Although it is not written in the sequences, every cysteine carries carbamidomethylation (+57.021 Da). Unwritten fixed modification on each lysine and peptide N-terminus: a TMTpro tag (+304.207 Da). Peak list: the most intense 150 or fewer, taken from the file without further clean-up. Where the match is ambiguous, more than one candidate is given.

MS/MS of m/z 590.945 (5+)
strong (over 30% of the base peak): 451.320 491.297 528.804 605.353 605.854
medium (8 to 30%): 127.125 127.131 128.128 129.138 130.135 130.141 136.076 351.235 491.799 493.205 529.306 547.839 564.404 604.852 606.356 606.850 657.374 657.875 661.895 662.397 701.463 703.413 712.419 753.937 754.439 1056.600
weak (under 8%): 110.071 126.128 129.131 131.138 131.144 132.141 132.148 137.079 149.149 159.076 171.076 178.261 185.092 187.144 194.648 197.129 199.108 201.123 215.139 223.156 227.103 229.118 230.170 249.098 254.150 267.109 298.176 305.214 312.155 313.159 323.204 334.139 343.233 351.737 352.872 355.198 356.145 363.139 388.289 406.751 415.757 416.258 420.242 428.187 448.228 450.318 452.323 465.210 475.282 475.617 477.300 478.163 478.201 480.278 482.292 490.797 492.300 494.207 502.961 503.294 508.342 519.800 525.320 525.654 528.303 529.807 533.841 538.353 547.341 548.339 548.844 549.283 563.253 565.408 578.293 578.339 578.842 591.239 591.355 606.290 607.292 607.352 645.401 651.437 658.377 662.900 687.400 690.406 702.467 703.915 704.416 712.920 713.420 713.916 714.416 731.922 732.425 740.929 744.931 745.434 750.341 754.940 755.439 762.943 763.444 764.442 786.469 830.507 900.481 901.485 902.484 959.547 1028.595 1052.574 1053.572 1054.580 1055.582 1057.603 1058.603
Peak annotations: y1 +K 451.320, y2 +I 564.404, y3 +H 701.463, y3++ 351.235, y4 +E 830.507, y4++ 415.757, y5 +E 959.547, y5++ 480.278, y6 +P 1056.600, y6++ 528.804, y6+++ 352.872, y7++ +V 578.339, y8++ +G 606.850, y9++ +T 657.374, b1 +D 420.242, b2 +E 549.283, b3++ +K 491.297, b4++ +L 547.839, b5++ +D 605.353, b6++ +I 661.895, b7++ +T 712.419, b8++ +T 762.943, y4-H2O++ 406.751, y6-H2O++ 519.800, b3-H2O++ 482.292, b7-H2O++ 703.413, b8-H2O++ 753.937, internal TG 159.076, internal IT-CO 187.144, internal VP 197.129, internal PE-CO 199.108, internal LD-CO 201.123, internal IT 215.139, internal PE 227.103, internal LD 229.118, internal EH-H2O 249.098, internal GVP 254.150, internal EH 267.109, internal TGVP 355.198, internal PEE 356.145, internal PEEH 493.205, internal PEEHI 606.290, imm(H) 110.071, cleaved tag 305.214, reporter ion 126.128, reporter ion 127.125, reporter ion 127.131, reporter ion 128.128, reporter ion 129.131, reporter ion 129.138, reporter ion 130.135, reporter ion 130.141, reporter ion 131.138, reporter ion 131.144, reporter ion 132.141, reporter ion 132.148, y3++ isotope 351.737, y4++ isotope 416.258, y1 isotope 452.323, b3++ isotope 491.799, b3++ 2nd isotope 492.300, internal PEEH isotope 494.207, y6++ isotope 529.306, y6++ 2nd isotope 529.807, b4++ isotope 548.339, b4++ 2nd isotope 548.844, y2 isotope 565.408, y7++ isotope 578.842, b5++ isotope 605.854, b5++ 2nd isotope 606.356, internal PEEHI isotope 607.292, y8++ isotope 607.352, y9++ isotope 657.875, y9++ 2nd isotope 658.377, b6++ isotope 662.397, b6++ 2nd isotope 662.900, y3 isotope 702.467, b7-H2O++ isotope 703.915, b7-H2O++ 2nd isotope 704.416, b7++ isotope 712.920, b7++ 2nd isotope 713.420, b7++ 3rd isotope 713.916, b8-H2O++ isotope 754.439, b8-H2O++ 2nd isotope 754.940, b8-H2O++ 3rd isotope 755.439, b8++ isotope 763.444, y6 isotope 1057.603, y6 2nd isotope 1058.603
Matches:
  DEKLDITTLTGVPEEHIK (prob. 0.99)
PTMs: only the fixed ones | Elemental formula: C113[13C]21H223N25[15N]6O41 | Theoretical neutral mass: 2949.6844 Da | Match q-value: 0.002 | From protein: NADH dehydrogenase [ubiquinone] iron-sulfur protein 4, mitochondrial (Ndufs4, Q9CXZ1) | Protein positions: 56-73 | Species: Mus musculus | Specificity: one end was not made by the enzyme | Order taken from the database: none

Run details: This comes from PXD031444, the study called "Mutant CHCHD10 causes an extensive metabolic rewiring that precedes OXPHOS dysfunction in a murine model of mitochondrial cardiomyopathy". Biological source: Mus musculus. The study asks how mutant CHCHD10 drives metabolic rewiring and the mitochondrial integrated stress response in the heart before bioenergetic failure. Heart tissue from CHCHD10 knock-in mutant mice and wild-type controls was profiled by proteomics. Conditions of this sample: material: heart. Digestion was done with trypsin. Spectra from Orbitrap Fusion Lumos, fragmentation method HCD.